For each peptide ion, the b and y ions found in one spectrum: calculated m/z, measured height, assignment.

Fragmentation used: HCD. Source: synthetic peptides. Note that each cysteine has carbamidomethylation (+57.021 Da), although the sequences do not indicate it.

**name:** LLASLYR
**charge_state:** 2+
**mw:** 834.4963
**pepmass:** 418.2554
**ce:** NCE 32
#mass | RA | Annotation
175.1190 | 2451 | y(1)
227.1754 | 2313 | b(2)
269.6528 | 16 | y(4)(2+)
298.2125 | 118 | b(3)
338.1823 | 281 | y(2)
361.7134 | 11 | y(6)(2+)
385.2445 | 87 | b(4)
451.2664 | 276 | y(3)
538.2984 | 1793 | y(4)
609.3355 | 10000 | y(5)
722.4196 | 1631 | y(6)

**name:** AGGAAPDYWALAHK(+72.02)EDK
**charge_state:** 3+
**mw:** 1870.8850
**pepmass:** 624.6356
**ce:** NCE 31
#mass | RA | Annotation
129.0659 | 7583 | b(2)
147.1128 | 8062 | y(1)
186.0873 | 10000 | b(3)
257.1244 | 5879 | b(4)
262.1397 | 2024 | y(2)
296.1529 | 1003 | y(4)(2+)
328.1616 | 2012 | b(5)
364.6823 | 1163 | y(5)(2+)
456.7429 | 580 | y(7)(2+)
585.3011 | 1855 | y(9)(2+)
641.3042 | 768 | b(13)(2+)
666.8328 | 89 | y(10)(2+)
724.3463 | 383 | y(11)(2+)
728.3574 | 2615 | y(5)
772.8726 | 5679 | y(12)(2+)
799.3945 | 4016 | y(6)
808.3912 | 2554 | y(13)(2+)
843.9097 | 1713 | y(14)(2+)
872.4205 | 3257 | y(15)(2+)
900.9312 | 238 | y(16)(2+)
912.4785 | 1968 | y(7)
983.5156 | 3474 | y(8)
1169.5950 | 3438 | y(9)
1332.6583 | 1917 | y(10)
1447.6852 | 308 | y(11)
1544.7380 | 162 | y(12)

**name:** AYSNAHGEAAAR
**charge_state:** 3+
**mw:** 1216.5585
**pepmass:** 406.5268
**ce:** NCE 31
#mass | RA | Annotation
175.1190 | 2896 | y(1)
235.1077 | 1576 | b(2)
246.1561 | 271 | y(2)
259.1401 | 499 | y(5)(2+)
317.1932 | 134 | y(3)
322.1397 | 33 | b(3)
356.1803 | 4067 | y(7)(2+)
388.2303 | 1271 | y(4)
391.6988 | 2477 | y(8)(2+)
436.1827 | 47 | b(4)
448.7203 | 1444 | y(9)(2+)
492.2363 | 10000 | y(10)(2+)
517.2729 | 793 | y(5)
573.7679 | 1851 | y(11)(2+)
574.2944 | 6113 | y(6)
711.3533 | 1855 | y(7)
782.3904 | 726 | y(8)
896.4333 | 122 | y(9)
972.4170 | 126 | b(10)

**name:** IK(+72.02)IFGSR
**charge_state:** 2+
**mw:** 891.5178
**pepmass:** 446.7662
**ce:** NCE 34
#mass | RA | Annotation
175.1190 | 1200 | y(1)
262.1510 | 201 | y(2)
314.2074 | 2225 | b(2)
319.1725 | 962 | y(3)
390.2242 | 213 | y(6)(2+)
427.2915 | 139 | b(3)
466.2408 | 4736 | y(4)
579.3250 | 10000 | y(5)
779.4410 | 4697 | y(6)

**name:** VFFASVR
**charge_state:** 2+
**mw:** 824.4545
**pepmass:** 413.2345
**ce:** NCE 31
#mass | RA | Annotation
175.1190 | 1641 | y(1)
247.1441 | 1696 | b(2)
274.1874 | 87 | y(2)
290.1661 | 229 | y(5)(2+)
361.2194 | 1511 | y(3)
363.7003 | 152 | y(6)(2+)
394.2125 | 95 | b(3)
432.2565 | 2742 | y(4)
579.3250 | 10000 | y(5)
651.3501 | 21 | b(6)
726.3933 | 2472 | y(6)

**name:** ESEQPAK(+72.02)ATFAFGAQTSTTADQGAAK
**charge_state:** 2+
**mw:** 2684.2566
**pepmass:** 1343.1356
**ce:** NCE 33
#mass | RA | Annotation
217.0819 | 2386 | b(2)
346.2085 | 7183 | y(4)
474.2671 | 10000 | y(5)
589.2940 | 7290 | y(6)
642.2729 | 2321 | b(6)
660.3311 | 7642 | y(7)
842.3890 | 3435 | b(7)
862.4265 | 4436 | y(9)
949.4585 | 6660 | y(10)
1050.5062 | 6187 | y(11)
1178.5648 | 2920 | y(12)
1306.6233 | 9858 | y(14)
1436.6692 | 2605 | b(13)
1453.6918 | 5728 | y(15)
1524.7289 | 6704 | y(16)

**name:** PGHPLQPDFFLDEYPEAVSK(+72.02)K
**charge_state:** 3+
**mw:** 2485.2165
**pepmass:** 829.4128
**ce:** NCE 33
#mass | RA | Annotation
147.1128 | 789 | y(1)
155.0815 | 173 | b(2)
292.1404 | 806 | b(3)
347.2289 | 1289 | y(2)
415.7345 | 2524 | y(7)(2+)
421.7114 | 1035 | b(8)(2+)
434.2609 | 3591 | y(3)
495.2456 | 1560 | b(9)(2+)
502.2773 | 1016 | b(5)
533.3293 | 1219 | y(4)
568.7798 | 1184 | b(10)(2+)
604.3665 | 2571 | y(5)
625.3218 | 282 | b(11)(2+)
630.3358 | 5000 | b(6)
682.8353 | 1498 | b(12)(2+)
733.4091 | 1099 | y(6)
830.4618 | 10000 | y(7)
842.4155 | 1261 | b(8)
989.4839 | 3235 | b(9)
993.5251 | 1835 | y(8)
1122.5677 | 1015 | y(9)
1136.5524 | 2343 | b(10)
1237.5947 | 2544 | y(10)
1249.6365 | 603 | b(11)
1350.6787 | 884 | y(11)
1364.6633 | 864 | b(12)
1493.7059 | 963 | b(13)
1656.7693 | 590 | b(14)

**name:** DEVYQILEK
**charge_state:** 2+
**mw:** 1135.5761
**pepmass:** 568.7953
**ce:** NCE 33
#mass | RA | Annotation
147.1128 | 1577 | y(1)
245.0768 | 10000 | b(2)
276.1554 | 1764 | y(2)
344.1452 | 1188 | b(3)
389.2395 | 2651 | y(3)
397.2263 | 162 | y(6)(2+)
446.7606 | 56 | y(7)(2+)
502.3235 | 2177 | y(4)
507.2086 | 156 | b(4)
630.3821 | 1765 | y(5)
635.2672 | 233 | b(5)
748.3512 | 95 | b(6)
793.4454 | 6826 | y(6)
892.5139 | 3064 | y(7)

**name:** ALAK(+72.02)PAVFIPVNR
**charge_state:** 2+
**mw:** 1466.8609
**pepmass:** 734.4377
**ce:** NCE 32
#mass | RA | Annotation
175.1190 | 722 | y(1)
185.1284 | 2681 | b(2)
256.1656 | 1301 | b(3)
289.1619 | 59 | y(2)
456.2816 | 837 | b(4)
485.2831 | 1904 | y(4)
506.8005 | 338 | y(9)(2+)
553.3344 | 56 | b(5)
598.3671 | 584 | y(5)
606.8586 | 359 | y(10)(2+)
624.3715 | 43 | b(6)
642.3771 | 16 | y(11)(2+)
647.3819 | 5 | b(12)(2+)
723.4399 | 58 | b(7)
745.4355 | 1353 | y(6)
844.5040 | 622 | y(7)
870.5084 | 64 | b(8)
915.5411 | 502 | y(8)
983.5924 | 59 | b(9)
1012.5938 | 10000 | y(9)
1212.7100 | 331 | y(10)
1283.7471 | 223 | y(11)

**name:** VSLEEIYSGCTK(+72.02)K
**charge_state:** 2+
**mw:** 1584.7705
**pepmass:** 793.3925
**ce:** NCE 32
#mass | RA | Annotation
147.1128 | 10000 | y(1)
187.1077 | 9976 | b(2)
300.1918 | 1624 | b(3)
347.2289 | 6680 | y(2)
376.6840 | 5249 | y(6)(2+)
429.2344 | 3274 | b(4)
448.2766 | 7100 | y(3)
558.2770 | 2607 | b(5)
608.3073 | 369 | y(4)
643.8003 | 906 | y(10)(2+)
665.3287 | 2046 | y(5)
743.8583 | 3523 | y(12)(2+)
978.4778 | 360 | b(9)
1157.5507 | 382 | y(9)